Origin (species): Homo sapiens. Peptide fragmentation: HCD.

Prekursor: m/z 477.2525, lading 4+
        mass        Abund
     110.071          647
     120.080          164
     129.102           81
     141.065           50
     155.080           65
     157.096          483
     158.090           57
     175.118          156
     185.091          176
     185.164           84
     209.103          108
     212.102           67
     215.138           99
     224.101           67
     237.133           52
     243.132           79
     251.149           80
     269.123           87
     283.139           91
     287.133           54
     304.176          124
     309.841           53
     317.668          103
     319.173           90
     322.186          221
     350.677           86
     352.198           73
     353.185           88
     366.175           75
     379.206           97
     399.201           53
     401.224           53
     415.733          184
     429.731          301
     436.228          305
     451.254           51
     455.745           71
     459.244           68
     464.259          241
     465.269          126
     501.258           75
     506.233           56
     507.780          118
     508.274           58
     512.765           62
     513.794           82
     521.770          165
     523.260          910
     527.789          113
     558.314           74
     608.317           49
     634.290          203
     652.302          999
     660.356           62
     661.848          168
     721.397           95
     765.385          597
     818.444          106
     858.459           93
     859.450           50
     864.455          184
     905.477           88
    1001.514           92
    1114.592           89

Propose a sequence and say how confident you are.
SPGGATIHALHVLESGGFR (99%)

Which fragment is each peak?
ion	m/z
imm H	110.071
imm F	120.080
internal PG	155.080
a2	157.096
y1-NH3	158.090
y1	175.118
b2	185.091
internal HA	209.103
internal PGG	212.102
internal TI	215.138
b3-H2O	224.101
internal HV	237.133
internal LE	243.132
internal IH	251.149
internal PGGA	283.139
internal GGAT	287.133
y2-H2O	304.176
y2	322.186
internal TIH	352.198
y3	379.206
y4	436.228
internal HALH	459.244
y9++	501.258
y5-NH3	506.233
b11-H2O++	512.765
b11++	521.770
y5	523.260
y6-H2O	634.290
y6	652.302
y12++	661.848
y7	765.385
y8	864.455
b10	905.477
y9	1001.514
y10	1114.592

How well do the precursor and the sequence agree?
The calculated m/z is 477.2537, so the error is -2.5 ppm.